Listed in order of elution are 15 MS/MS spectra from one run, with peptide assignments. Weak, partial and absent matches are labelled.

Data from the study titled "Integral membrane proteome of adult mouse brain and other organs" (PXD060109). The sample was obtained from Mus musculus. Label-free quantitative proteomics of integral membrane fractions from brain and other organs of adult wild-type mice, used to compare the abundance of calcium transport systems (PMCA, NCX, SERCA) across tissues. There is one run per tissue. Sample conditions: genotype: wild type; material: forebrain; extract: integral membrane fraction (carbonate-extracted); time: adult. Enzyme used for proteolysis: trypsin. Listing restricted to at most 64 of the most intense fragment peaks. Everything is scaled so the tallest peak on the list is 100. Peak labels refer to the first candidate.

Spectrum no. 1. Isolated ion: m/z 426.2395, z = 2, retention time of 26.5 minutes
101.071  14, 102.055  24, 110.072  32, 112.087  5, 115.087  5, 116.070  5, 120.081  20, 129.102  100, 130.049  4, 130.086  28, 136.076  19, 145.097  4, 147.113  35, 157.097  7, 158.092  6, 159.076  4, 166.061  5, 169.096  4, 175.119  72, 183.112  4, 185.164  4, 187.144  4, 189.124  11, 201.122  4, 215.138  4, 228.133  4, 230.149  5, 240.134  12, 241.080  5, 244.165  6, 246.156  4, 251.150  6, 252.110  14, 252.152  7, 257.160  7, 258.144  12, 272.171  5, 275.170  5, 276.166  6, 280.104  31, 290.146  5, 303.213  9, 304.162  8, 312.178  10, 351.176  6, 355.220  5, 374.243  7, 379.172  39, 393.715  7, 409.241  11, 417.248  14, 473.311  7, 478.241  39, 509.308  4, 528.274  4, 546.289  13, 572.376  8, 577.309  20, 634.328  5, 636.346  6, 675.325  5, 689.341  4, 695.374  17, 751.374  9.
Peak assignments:
y1 147.11
y2 275.17
y3 374.24
y4 473.31
y5 572.38
y6(2+) 355.22
b3 280.10
b4 379.17
b5 478.24
b6 577.31
y1-H2O 129.10
y1-NH3 130.09
y2-H2O 257.16
y2-NH3 258.14
a3 252.11
a4 351.18
Q immonium 101.07
H immonium 110.07
Candidate: [Formyl]-GGHVVVQK [very likely]
Calculated mass: 850.4661 Da
Cleavages seen: 6 of 7
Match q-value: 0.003
From protein: Vesicular glutamate transporter 1 (Slc17a7, Q3TXX4)
Order taken from the database: G1-G2

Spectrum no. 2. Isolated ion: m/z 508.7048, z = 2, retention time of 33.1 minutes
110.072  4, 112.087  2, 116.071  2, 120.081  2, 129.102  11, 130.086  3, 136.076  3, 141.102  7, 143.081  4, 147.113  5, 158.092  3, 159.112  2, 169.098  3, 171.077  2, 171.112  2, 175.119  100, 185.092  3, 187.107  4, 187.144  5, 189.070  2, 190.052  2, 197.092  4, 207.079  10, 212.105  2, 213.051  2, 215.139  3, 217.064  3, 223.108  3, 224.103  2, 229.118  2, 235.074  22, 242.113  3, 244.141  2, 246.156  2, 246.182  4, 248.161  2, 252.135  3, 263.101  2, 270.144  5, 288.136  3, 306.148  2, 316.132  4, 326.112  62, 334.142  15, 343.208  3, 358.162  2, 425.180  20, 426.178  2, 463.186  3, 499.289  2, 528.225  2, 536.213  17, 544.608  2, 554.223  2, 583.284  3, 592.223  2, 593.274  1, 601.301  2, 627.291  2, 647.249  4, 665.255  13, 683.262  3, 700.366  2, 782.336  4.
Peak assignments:
y1 175.12
y2 326.11
y3 425.18
y4 554.22
y5 683.26
y6 782.34
b2 235.07
b3 334.14
b4 463.19
b5 592.22
y1-NH3 158.09
y4-H2O 536.21
y5-H2O 665.26
y7-H2O(2+) 426.18
b2-CH4SO 171.08
b2-H2O 217.06
b3-CH4SO 270.14
b3-H2O 316.13
b5-CH4SO 528.23
a2 207.08
a3 306.15
int. SV-CO 159.11
int. SV-H2O 169.10
int. SV 187.11
int. VE 229.12
int. VEE 358.16
R-NH3 immonium 112.09
Candidate: M[Oxidation]SVEEVC[Trioxidation]R [very likely]
Calculated mass: 1015.3950 Da
Cleavages seen: 6 of 7
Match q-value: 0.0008
From protein: Sodium/potassium-transporting ATPase subunit alpha-3 (Atp1a3, Q6PIC6)
Order taken from the database: M1-S2

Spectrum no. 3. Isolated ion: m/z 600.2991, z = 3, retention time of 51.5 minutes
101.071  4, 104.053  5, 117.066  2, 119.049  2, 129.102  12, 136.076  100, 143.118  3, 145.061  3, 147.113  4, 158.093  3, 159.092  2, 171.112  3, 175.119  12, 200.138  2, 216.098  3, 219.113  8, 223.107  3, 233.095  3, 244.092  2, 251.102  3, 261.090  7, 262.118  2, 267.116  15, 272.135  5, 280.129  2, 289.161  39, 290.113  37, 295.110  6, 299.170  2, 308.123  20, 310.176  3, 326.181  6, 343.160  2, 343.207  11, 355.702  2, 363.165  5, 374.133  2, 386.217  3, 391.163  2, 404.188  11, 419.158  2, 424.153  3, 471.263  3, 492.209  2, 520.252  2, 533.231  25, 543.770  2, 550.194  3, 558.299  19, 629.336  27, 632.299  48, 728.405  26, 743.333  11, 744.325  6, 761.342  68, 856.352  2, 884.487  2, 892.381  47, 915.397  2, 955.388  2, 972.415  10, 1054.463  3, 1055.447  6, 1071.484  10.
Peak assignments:
y1 175.12
y3 343.21
y4 471.26
y5 558.30
y6 629.34
y7 728.41
y9 884.49
b2 200.14
b3 386.22
b8 915.40
b9 972.42
b10 1071.48
y1-NH3 158.09
y3-NH3 326.18
y7-H2O(2+) 355.70
b9-NH3 955.39
b10-NH3 1054.46
Q immonium 101.07
W immonium 159.09
Candidate: KAWGNN[Deamidated]QDGVVASQPAR [toss-up]; or KAWGN[Deamidated]NQDGVVASQPAR [toss-up]; or KAWGNNQ[Deamidated]DGVVASQPAR [long shot]
Positional isomers that this scan does not fully resolve.
From protein: Synaptosomal-associated protein 25 (Snap25, P60879)

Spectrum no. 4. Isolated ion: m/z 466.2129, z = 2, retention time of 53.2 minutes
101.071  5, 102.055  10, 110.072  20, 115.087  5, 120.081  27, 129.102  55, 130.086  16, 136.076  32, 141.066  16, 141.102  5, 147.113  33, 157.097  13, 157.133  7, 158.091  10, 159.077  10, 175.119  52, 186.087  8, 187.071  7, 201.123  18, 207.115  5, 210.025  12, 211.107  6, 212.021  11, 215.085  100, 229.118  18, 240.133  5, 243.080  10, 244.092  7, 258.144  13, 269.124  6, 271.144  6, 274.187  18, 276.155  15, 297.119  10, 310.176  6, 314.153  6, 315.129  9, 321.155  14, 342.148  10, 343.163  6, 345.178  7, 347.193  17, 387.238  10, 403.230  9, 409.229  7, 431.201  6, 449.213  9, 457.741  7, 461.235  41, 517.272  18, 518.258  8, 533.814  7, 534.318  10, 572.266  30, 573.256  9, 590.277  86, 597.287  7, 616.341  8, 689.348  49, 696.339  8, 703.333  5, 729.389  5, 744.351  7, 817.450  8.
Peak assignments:
y1 147.11
y2 276.16
y3 347.19
y4 461.24
y5 590.28
y6 689.35
y6(2+) 345.18
b2 243.08
b3 342.15
y1-H2O 129.10
y1-NH3 130.09
y2-H2O 258.14
y5-H2O 572.27
y5-NH3 573.26
a2 215.09
a3 314.15
int. NA-CO 158.09
int. NA 186.09
int. VE-CO 201.12
int. VE-H2O 211.11
int. VE 229.12
int. EN 244.09
int. ENA-H2O 297.12
int. ENA 315.13
int. VEN 343.16
E immonium 102.06
Candidate: C[Pyro-carbamidomethyl]VVENAEK [likely]

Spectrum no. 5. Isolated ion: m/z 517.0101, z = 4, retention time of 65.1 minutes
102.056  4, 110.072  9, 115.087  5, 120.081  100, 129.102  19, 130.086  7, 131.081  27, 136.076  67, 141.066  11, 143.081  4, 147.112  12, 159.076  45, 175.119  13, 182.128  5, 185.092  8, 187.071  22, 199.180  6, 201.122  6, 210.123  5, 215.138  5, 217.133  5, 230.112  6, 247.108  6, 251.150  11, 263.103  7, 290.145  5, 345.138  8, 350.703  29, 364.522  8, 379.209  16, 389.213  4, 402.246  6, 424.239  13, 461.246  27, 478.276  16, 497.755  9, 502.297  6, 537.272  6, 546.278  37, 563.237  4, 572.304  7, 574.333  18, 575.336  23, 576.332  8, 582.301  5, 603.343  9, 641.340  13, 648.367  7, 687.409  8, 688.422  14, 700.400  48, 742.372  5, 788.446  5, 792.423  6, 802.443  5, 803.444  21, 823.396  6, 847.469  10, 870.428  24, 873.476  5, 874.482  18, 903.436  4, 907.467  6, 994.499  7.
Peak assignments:
y1 147.11
y6 648.37
y8 907.47
y9 994.50
y9(2+) 497.76
y10(2+) 546.28
y10(3+) 364.52
b2 251.15
b3 379.21
b4 478.28
b5 641.34
b7 903.44
y1-H2O 129.10
y1-NH3 130.09
y10-H2O(2+) 537.27
b4-NH3 461.25
int. GT-CO 131.08
int. GT-H2O 141.07
int. GT 159.08
int. PS 185.09
int. DA 187.07
int. FD 263.10
H immonium 110.07
F immonium 120.08
Y immonium 136.08
Candidate: LHQVYFDAPSC[Carbamidomethyl]VK[Carbamidomethyl]GGTTK [likely]

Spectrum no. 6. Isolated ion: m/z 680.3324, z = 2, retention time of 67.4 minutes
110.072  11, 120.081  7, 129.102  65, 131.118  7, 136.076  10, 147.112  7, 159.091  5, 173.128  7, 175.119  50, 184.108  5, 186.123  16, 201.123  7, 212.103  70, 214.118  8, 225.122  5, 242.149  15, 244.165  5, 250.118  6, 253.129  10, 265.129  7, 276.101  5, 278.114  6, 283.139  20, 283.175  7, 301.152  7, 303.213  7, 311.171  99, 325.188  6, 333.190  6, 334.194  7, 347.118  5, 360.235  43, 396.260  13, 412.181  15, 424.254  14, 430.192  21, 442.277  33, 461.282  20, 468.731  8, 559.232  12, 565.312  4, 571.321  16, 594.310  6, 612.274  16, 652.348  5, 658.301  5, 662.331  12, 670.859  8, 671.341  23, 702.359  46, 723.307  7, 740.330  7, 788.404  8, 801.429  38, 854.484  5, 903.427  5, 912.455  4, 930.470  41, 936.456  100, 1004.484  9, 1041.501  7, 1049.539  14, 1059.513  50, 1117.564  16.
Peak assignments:
y1 175.12
y4 442.28
y5 571.32
y6 702.36
y7 801.43
y8 930.47
y9 1059.51
y10(2+) 594.31
b3 301.15
b4 430.19
b5 559.23
b6 658.30
y8-H2O 912.46
y9-H2O 1041.50
b3-H2O 283.14
b4-H2O 412.18
Candidate: [Formyl]-SGKEEVMEGPLR [likely]; or S[Formyl]GKEEVMEGPLR [long shot]
Positional isomers that this scan does not fully resolve.
From protein: Intercellular adhesion molecule 5 (Icam5, Q60625)

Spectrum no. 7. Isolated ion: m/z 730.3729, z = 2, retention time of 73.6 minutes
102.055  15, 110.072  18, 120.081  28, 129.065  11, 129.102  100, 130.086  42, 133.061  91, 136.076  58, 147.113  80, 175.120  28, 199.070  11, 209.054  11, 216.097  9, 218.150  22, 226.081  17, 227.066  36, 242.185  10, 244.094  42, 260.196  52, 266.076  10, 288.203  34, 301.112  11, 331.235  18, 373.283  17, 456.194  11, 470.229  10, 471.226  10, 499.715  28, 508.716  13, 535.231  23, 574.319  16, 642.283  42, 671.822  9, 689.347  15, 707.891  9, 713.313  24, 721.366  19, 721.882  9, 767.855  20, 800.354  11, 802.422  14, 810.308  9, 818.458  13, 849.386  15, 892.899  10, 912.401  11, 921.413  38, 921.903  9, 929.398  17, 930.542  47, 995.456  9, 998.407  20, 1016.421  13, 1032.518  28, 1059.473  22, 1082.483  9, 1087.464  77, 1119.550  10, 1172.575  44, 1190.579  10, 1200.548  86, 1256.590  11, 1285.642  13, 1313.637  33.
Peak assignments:
y1 147.11
y2 260.20
y3 373.28
y8 818.46
b4 470.23
b6 642.28
b7 713.31
b8 800.35
b9 929.40
b10 1016.42
b10(2+) 508.72
b11 1087.46
b12 1200.55
b13 1313.64
y1-H2O 129.10
y1-NH3 130.09
y2-H2O 242.19
b9-H2O(2+) 456.19
b10-H2O 998.41
b10-H2O(2+) 499.72
b11-H2O(2+) 535.23
a11 1059.47
a13 1285.64
prec-H2O(2+) 721.37
int. AGD 244.09
E immonium 102.06
Candidate: [Formyl]-RDVAGDASESALLK [long shot]

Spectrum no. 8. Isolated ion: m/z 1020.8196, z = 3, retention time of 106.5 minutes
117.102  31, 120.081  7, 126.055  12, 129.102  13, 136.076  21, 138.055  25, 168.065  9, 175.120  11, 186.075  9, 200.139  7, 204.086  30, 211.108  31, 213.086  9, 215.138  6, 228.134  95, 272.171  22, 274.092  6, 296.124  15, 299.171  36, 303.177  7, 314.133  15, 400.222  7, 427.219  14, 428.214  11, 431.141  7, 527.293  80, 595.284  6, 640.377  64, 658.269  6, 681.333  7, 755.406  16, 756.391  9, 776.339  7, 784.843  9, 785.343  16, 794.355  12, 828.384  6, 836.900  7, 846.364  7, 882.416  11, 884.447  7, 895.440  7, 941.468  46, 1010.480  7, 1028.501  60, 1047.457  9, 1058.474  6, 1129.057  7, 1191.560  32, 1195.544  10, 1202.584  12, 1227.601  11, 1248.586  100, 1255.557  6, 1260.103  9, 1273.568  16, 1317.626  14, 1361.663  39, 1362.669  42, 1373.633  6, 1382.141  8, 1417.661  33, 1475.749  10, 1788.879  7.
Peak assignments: nothing assigned
Candidate: none found

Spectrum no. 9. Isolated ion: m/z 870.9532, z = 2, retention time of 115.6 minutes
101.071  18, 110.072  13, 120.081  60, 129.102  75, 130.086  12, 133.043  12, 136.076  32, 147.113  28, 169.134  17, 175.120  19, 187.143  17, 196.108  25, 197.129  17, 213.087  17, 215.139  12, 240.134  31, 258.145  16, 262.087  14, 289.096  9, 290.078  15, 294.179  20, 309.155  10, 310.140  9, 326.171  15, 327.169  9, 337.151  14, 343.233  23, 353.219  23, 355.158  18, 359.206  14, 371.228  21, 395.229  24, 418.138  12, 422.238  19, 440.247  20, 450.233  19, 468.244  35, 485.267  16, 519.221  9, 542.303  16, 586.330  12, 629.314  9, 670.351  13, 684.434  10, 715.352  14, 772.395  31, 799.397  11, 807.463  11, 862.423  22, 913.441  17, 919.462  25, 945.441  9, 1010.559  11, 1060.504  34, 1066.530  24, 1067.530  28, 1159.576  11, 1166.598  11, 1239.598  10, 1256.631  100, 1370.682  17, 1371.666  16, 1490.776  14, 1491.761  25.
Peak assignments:
y1 147.11
y2 294.18
y3 395.23
y4 542.30
y5 670.35
y6 799.40
y7 913.44
y8 1060.50
y9 1159.58
y10 1256.63
y11 1370.68
b2 258.15
b3 371.23
b4 485.27
y1-NH3 130.09
y10-NH3 1239.60
b2-H2O 240.13
b3-H2O 353.22
b4-NH3 468.24
b12-H2O(2+) 715.35
a1 129.10
a3 343.23
prec-NH3(2+) 862.42
int. PV-CO 169.13
int. TL-CO 187.14
int. PV 197.13
int. TL 215.14
int. FNEQ 519.22
Q immonium 101.07
F immonium 120.08
Candidate: K[Formyl]TLNPVFNEQFTFK [likely]; or [Formyl]-KTLNPVFNEQFTFK [long shot]
Positional isomers that this scan does not fully resolve.
From protein: Synaptotagmin-1 (Syt1, P46096)

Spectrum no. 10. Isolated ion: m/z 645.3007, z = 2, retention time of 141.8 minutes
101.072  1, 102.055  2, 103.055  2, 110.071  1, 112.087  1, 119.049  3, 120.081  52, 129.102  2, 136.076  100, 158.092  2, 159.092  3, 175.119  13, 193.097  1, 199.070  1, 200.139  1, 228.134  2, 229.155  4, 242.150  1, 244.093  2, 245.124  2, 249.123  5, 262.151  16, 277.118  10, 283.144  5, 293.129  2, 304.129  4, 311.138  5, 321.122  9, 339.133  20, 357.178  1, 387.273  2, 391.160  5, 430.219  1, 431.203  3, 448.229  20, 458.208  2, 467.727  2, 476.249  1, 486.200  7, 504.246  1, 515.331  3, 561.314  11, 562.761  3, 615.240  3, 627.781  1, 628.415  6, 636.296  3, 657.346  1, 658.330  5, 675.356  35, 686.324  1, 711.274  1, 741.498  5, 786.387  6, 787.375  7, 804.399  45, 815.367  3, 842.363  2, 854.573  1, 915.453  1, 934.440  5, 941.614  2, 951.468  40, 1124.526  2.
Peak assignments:
y1 175.12
y2 262.15
y3 448.23
y4 561.31
y5 675.36
y6 804.40
y7 951.47
b2 339.13
b3 486.20
b4 615.24
b6 842.36
y1-NH3 158.09
y2-NH3 245.12
y3-H2O 430.22
y3-NH3 431.20
y5-H2O 657.35
y5-NH3 658.33
y6-H2O 786.39
y6-NH3 787.38
y7-NH3 934.44
y7-NH3(2+) 467.73
b2-H2O 321.12
b5-H2O 711.27
a2 311.14
a3 458.21
prec-H2O(2+) 636.30
int. NL-CO 200.14
int. NL 228.13
int. EN 244.09
int. FE-CO 249.12
int. FE 277.12
int. ENL 357.18
int. FEN 391.16
int. FENL 504.25
E immonium 102.06
R-NH3 immonium 112.09
F immonium 120.08
Y immonium 136.08
W immonium 159.09
Candidate: [Formyl]-FYFENLWSR [very likely]
Calculated mass: 1288.5877 Da
Cleavages seen: 7 of 8
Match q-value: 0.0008
From protein: Calcium/calmodulin-dependent protein kinase type II subunit alpha (Camk2a, P11798)
Order taken from the database: F1-Y2

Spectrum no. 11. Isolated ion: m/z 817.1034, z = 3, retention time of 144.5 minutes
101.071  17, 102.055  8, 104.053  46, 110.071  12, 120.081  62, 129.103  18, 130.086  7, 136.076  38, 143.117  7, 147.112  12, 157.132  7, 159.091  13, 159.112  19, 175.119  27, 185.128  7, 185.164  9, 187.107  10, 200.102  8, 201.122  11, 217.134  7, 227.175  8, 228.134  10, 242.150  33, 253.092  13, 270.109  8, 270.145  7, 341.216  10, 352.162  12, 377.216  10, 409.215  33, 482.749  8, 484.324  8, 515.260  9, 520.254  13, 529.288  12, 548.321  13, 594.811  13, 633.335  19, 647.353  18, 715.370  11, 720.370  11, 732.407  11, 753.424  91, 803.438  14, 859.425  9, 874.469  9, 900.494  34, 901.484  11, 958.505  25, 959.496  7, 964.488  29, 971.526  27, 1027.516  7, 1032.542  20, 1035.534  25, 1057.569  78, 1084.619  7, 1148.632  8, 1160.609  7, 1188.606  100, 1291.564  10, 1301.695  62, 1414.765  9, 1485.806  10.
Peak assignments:
y1 175.12
y4 548.32
y6 720.37
y7(2+) 409.22
y8 964.49
y8(2+) 482.75
y9 1035.53
y10 1148.63
b2 185.13
b6 647.35
b8 859.43
b9 958.51
b10 1057.57
b10(2+) 529.29
b11 1188.61
b11(2+) 594.81
b12 1301.70
b13 1414.77
b14 1485.81
y4-CH4SO 484.32
y7-CH4SO 753.42
y7-CH4SO(2+) 377.22
y8-CH4SO 900.49
y9-CH4SO 971.53
y10-CH4SO 1084.62
a2 157.13
a11 1160.61
int. LI 227.18
int. PGD 270.11
M immonium 104.05
H immonium 110.07
F immonium 120.08
Candidate: LAS[Formyl]PIHPDVVMLIAFPGDILM[Oxidation]R [likely]; or [Formyl]-LASPIHPDVVMLIAFPGDILM[Oxidation]R [long shot]
Positional isomers that this scan does not fully resolve.
From protein: Excitatory amino acid transporter 2 (Slc1a2, P43006)

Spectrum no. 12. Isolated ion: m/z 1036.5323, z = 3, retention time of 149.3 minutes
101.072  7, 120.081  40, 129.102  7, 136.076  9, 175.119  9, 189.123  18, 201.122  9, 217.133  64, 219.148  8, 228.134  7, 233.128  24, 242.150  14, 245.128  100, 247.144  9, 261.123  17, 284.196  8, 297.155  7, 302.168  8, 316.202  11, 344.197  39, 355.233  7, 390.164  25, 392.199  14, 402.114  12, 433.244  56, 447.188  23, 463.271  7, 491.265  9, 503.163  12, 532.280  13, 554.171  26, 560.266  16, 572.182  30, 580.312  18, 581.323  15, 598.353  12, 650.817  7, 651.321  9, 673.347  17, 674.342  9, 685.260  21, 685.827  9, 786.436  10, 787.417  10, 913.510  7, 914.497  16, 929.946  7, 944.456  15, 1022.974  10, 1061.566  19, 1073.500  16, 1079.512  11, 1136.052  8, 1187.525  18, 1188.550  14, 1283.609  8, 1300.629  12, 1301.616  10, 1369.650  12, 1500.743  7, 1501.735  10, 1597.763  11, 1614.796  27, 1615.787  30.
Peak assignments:
y2 189.12
y4 433.24
y5 580.31
b3 402.11
b4 503.16
b8 944.46
b9 1073.50
b11 1300.63
b11(2+) 650.82
b13 1500.74
b14 1614.80
b5-H2O 572.18
b6-H2O 685.26
b11-NH3 1283.61
b12-H2O 1369.65
b12-NH3(2+) 685.83
b14-NH3 1597.76
int. GLL 284.20
int. PFV 344.20
int. LLQ 355.23
int. PYE 390.16
int. FPF 392.20
int. PYEG 447.19
int. FPFV 491.27
Q immonium 101.07
F immonium 120.08
Y immonium 136.08
b11(2+) iso1 651.32
b13 iso1 1501.74
b14 iso1 1615.79
Candidate: [Formyl]-EEDTSLKLENLSLNPYEGLLLQFPFVA [long shot]

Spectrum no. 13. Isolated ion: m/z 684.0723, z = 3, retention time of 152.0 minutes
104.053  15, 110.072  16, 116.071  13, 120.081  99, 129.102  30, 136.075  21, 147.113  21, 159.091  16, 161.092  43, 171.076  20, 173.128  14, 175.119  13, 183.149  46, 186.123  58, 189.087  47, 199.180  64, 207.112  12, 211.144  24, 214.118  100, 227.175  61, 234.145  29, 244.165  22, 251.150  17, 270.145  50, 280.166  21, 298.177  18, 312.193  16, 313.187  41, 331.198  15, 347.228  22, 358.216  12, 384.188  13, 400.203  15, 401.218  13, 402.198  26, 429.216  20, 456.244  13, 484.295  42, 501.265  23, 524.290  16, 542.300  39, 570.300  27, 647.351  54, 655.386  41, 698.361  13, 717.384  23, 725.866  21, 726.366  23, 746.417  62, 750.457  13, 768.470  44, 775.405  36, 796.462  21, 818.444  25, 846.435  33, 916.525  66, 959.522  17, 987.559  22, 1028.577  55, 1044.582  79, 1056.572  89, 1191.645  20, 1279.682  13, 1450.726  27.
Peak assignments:
y1 147.11
y2 244.17
y3 331.20
y7 846.44
y8 959.52
y9 1056.57
b2 227.18
b7 768.47
y1-H2O 129.10
y3-H2O 313.19
b7-H2O 750.46
a2 199.18
int. LPS-H2O 280.17
int. LPS 298.18
int. LML 358.22
int. LT[Formyl]W 429.22
int. LT[Formyl]WL 542.30
int. PSLMLL 655.39
M immonium 104.05
W immonium 159.09
Candidate: IILPSLMLLPLT[Formyl]WLSSPK [likely]; or IILPSLMLLPLTWLS[Formyl]SPK [long shot]
Positional isomers that this scan does not fully resolve.

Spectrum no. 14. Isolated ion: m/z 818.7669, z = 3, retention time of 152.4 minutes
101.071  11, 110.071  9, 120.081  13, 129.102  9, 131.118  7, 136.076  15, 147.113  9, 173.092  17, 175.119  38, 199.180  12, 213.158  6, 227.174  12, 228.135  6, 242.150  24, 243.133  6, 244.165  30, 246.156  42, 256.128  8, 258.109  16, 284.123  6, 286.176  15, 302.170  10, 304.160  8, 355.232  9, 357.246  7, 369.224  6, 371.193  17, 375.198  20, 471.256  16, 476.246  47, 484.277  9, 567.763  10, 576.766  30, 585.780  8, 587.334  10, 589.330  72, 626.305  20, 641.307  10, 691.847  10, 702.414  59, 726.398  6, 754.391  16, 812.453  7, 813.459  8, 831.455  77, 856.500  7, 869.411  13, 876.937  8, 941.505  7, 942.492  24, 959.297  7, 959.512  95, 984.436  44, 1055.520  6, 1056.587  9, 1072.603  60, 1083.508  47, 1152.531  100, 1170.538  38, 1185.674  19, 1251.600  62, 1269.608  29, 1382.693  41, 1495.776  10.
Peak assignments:
y1 175.12
y2 246.16
y4 476.25
y5 589.33
y6 702.41
y7 831.46
y8 959.51
y9 1072.60
y10 1185.67
b2 228.14
b3 375.20
b5 641.31
b6 754.39
b7 869.41
b8 984.44
b9 1083.51
b10 1170.54
b10(2+) 585.78
b11 1269.61
b12 1382.69
b12(2+) 691.85
b13 1495.78
b15(2+) 876.94
y8-H2O 941.51
y8-NH3 942.49
y8-H2O(2+) 471.26
b10-H2O 1152.53
b10-H2O(2+) 576.77
b11-H2O 1251.60
b11-H2O(2+) 626.31
a9 1055.52
int. LL-CO 199.18
int. VL 213.16
int. LL 227.17
int. LQ 242.15
int. EI 243.13
int. QE 258.11
int. VSV 286.18
int. LLQ 355.23
int. LQE 371.19
int. LLQE 484.28
Q immonium 101.07
H immonium 110.07
F immonium 120.08
Candidate: NLFT[Formyl]HLDDVSVLLQEIITEAR [likely]; or [Formyl]-NLFTHLDDVSVLLQEIITEAR [long shot]
Positional isomers that this scan does not fully resolve.

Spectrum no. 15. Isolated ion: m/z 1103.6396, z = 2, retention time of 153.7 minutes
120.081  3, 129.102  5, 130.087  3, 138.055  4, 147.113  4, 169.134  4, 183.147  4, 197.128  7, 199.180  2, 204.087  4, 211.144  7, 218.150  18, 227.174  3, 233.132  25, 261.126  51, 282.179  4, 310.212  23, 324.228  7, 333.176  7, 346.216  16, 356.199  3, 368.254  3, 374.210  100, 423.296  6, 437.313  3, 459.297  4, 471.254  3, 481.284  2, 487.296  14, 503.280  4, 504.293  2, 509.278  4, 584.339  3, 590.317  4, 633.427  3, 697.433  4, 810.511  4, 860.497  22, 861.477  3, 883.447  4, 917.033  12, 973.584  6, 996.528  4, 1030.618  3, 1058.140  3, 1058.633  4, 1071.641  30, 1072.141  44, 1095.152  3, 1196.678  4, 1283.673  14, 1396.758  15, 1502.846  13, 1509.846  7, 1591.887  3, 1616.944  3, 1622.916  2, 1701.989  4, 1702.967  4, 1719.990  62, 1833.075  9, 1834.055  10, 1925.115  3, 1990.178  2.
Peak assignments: nothing assigned
Candidate: unassigned